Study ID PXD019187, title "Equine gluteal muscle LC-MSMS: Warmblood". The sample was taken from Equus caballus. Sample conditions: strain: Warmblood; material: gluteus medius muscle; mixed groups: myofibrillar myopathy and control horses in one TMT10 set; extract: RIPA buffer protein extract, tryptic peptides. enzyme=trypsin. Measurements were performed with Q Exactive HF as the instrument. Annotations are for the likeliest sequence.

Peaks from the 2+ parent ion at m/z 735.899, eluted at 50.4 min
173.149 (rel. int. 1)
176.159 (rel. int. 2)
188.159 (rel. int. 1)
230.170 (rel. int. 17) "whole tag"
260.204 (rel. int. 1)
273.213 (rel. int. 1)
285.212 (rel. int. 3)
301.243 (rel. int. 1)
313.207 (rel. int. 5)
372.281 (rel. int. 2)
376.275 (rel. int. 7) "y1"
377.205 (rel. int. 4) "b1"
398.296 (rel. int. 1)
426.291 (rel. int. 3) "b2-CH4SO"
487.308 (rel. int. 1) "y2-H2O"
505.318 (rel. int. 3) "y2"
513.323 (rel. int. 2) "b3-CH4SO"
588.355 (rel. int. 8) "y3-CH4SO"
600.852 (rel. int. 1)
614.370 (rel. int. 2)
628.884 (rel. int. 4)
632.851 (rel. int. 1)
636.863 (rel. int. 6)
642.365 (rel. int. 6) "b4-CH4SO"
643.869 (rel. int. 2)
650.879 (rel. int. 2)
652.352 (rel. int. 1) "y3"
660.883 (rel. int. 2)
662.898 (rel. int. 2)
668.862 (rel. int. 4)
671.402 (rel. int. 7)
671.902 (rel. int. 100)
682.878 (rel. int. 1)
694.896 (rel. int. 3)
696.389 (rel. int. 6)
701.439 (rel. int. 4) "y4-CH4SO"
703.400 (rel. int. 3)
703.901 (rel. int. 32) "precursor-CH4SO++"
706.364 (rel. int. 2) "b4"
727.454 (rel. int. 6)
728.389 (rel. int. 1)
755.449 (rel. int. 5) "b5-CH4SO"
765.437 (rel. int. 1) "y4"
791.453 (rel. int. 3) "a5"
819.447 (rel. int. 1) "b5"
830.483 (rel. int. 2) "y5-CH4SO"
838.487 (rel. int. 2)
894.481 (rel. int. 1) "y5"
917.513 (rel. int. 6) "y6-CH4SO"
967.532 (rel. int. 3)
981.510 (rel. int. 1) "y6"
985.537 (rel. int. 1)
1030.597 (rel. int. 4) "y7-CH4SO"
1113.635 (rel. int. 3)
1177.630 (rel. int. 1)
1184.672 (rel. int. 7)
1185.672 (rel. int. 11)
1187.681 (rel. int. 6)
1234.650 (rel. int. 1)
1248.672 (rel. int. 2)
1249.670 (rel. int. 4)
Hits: {"(+229.16)-M(+15.99)LSEIM(+15.99)EK(+229.16)": "highly likely"}
Monoisotopic mass: 1469.7875 Da
Intensity explained: 35%
Bond coverage: 7 of 7
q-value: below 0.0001
Observed mass: 1469.783 Da